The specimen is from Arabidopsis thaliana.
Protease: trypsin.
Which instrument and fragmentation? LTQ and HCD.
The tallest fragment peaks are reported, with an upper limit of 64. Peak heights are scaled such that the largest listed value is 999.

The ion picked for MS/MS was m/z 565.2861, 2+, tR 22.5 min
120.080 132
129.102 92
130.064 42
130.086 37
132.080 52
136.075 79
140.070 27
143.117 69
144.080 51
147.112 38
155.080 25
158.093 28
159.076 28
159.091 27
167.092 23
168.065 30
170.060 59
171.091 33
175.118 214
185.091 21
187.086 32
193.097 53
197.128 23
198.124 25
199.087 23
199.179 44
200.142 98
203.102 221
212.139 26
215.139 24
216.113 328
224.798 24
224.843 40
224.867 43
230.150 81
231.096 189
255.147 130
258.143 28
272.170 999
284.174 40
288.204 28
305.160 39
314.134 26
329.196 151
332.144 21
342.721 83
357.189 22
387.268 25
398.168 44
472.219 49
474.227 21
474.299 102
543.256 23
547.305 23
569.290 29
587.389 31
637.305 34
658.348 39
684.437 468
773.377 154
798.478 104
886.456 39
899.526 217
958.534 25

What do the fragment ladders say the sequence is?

The precursor has m/z 565.2861 and charge 2+, which gives a neutral mass of 1128.558 Da.

y ladder from the C-terminus, baseline water + proton = 19.018:
y1 175.118: +156.100 = R
y2 272.170: +97.052 = P
y4 474.227: +202.057 = perhaps D + S (order unknown)
y6 658.348: +184.121 = perhaps A + L/I (order unknown)
y7 773.377: +115.029 = D
y8 886.456: +113.079 = L/I
Subtract the last y ion from the whole peptide (MH+): 243.11 = W with the terminal +57.02

From a start of one proton (1.007), the b ions read from the N-terminal end:
b 357.189: +356.182 = an unread stretch
b 472.219: +115.030 = D
b 543.256: +71.037 = A

From b 543.256, y 474.227 and the neutral mass: 113.09 = L/I

Reading, N- to C-terminus: (cam)-WLDAL(202.057 Da)PR (unresolved stretches are given as masses). Read L as L or I.

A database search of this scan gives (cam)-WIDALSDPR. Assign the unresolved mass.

SD accounts for the 202.057 gap (calc. 202.059).
Its calculated mass is 1128.556 Da, and the precursor gives 1128.558.

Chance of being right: 90%
Peak labels: y1-NH3 at 158.093, W immonium at 159.091, y1 at 175.118, a1 at 216.113, y2-NH3 at 255.147, y2 at 272.170, a2 at 329.196, b2 at 357.189, b3 at 472.219, y4 at 474.227, b4 at 543.256, y6 at 658.348, y7 at 773.377, y8 at 886.456